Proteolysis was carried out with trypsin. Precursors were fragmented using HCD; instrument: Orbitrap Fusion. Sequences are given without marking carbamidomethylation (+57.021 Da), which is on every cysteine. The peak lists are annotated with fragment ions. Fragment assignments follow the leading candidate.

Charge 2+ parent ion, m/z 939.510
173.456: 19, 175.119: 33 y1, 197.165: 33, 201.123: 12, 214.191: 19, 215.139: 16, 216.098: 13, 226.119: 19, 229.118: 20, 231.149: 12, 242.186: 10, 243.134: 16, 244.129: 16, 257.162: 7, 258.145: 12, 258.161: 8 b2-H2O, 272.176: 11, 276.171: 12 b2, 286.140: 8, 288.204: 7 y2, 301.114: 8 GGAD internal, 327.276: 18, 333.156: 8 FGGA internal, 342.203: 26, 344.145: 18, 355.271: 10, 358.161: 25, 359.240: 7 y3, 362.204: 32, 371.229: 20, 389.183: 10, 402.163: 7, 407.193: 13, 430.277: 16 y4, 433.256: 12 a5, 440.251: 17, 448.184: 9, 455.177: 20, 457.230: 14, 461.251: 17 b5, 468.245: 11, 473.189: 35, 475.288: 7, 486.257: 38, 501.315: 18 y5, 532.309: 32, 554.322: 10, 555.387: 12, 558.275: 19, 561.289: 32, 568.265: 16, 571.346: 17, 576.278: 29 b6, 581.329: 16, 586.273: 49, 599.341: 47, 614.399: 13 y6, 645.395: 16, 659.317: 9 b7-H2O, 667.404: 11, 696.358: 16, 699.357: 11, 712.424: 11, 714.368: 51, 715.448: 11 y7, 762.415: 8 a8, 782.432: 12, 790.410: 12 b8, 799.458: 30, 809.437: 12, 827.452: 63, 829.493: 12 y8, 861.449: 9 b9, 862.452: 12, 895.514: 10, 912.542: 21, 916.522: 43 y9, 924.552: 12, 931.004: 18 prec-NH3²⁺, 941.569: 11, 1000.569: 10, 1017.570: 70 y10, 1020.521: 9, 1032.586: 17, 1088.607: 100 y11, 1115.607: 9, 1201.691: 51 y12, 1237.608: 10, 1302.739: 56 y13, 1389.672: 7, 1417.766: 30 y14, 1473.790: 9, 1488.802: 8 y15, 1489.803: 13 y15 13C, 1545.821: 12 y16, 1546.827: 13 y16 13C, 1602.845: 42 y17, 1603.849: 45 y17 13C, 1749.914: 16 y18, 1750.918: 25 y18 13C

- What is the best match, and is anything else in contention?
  {"KFGGADTLATSNTIAAAIR": "firm"}

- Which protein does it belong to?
  Electron transfer flavoprotein domain protein (etfB, D5RDU8), residues 88 to 106.

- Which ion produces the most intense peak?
  m/z 1088.607 represents y11, namely the last 11 residues (ATSNTIAAAIR), charge 1+.

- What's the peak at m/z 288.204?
  m/z 288.204 corresponds to y2, i.e. the last 2 residues (IR), charge 1+.

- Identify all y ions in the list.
  y1, y2, y3, y4, y5, y6, y7, y8, y9, y10, y11, y12, y13, y14, y15, y16, y17 and y18.